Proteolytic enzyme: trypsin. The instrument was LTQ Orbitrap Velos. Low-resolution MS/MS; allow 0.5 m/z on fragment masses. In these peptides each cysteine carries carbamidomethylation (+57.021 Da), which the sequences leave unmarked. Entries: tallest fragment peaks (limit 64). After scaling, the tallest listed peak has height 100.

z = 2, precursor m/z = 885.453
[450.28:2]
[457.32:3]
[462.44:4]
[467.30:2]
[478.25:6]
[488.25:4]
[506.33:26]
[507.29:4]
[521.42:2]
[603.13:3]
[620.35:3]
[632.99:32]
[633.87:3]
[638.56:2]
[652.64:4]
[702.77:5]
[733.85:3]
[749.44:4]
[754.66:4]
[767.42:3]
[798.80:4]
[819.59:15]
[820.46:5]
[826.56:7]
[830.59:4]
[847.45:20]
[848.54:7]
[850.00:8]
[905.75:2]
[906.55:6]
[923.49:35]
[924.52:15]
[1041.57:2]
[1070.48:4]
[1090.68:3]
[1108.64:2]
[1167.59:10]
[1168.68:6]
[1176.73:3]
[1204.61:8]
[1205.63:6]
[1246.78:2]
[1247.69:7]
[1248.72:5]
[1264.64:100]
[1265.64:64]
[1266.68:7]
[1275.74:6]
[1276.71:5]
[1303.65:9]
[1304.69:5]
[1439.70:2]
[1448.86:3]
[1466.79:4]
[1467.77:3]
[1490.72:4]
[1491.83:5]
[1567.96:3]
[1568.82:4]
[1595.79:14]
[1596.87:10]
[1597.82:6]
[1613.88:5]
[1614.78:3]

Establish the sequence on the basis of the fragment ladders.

For precursor m/z 885.453 and charge 2+: neutral mass 1768.891 Da.

y series (read from the C-terminus; start 19.018, water plus a proton):
y 467.30: +448.28 = a gap, left open
y 826.56: +359.26 = a gap, left open
y 923.49: +96.93 = P
y 1070.48: +146.99 = F
y 1167.59: +97.11 = P
y 1264.64: +97.05 = P
Last y ion to whole peptide (MH+): 505.26 = a gap, left open

b ions: N-terminus first, starting mass one proton (1.007):
b 506.33: +505.32 = a gap, left open
b 847.45: +341.12 = a gap, left open
b 1041.57: +194.12 = a gap consistent with G + H, or P + P
b 1204.61: +163.04 = Y
b 1303.65: +99.04 = V
b 1466.79: +163.14 = Y
b 1595.79: +129.00 = E
The whole peptide (MH+ - H2O) lies 156.10 above the last b ion, matching R

Between the cleavages of b 1041.57 and y 826.56, by the precursor mass: 97.22 = P

Putting the steps together: [505.32]PPFPPYVYER. This is not a full sequence.

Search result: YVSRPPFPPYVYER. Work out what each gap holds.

- YVSR: calculated 505.265, observed 505.32
Its calculated mass is 1768.894 Da, and the precursor gives 1768.891.

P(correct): 99%
Peaks accounted for: 450.28 is y3-NH3, 467.30 is y3, 478.25 is a4, 488.25 is b4-H2O, 506.33 is b4, 507.29 is b4 M+1, 632.99 is y10²⁺, 826.56 is y6, 847.45 is b7, 848.54 is b7 M+1, 923.49 is y7, 924.52 is y7 M+1, 1041.57 is b9, 1070.48 is y8, 1167.59 is y9, 1168.68 is y9 M+1, 1204.61 is b10, 1205.63 is b10 M+1, 1247.69 is y10-NH3, 1248.72 is y10-NH3 M+1, 1264.64 is y10, 1265.64 is y10 M+1, 1275.74 is a11, 1303.65 is b11, 1304.69 is b11 M+1, 1448.86 is b12-H2O, 1466.79 is b12, 1467.77 is b12 M+1, 1490.72 is y12-NH3, 1491.83 is y12-NH3 M+1, 1595.79 is b13, 1596.87 is b13 M+1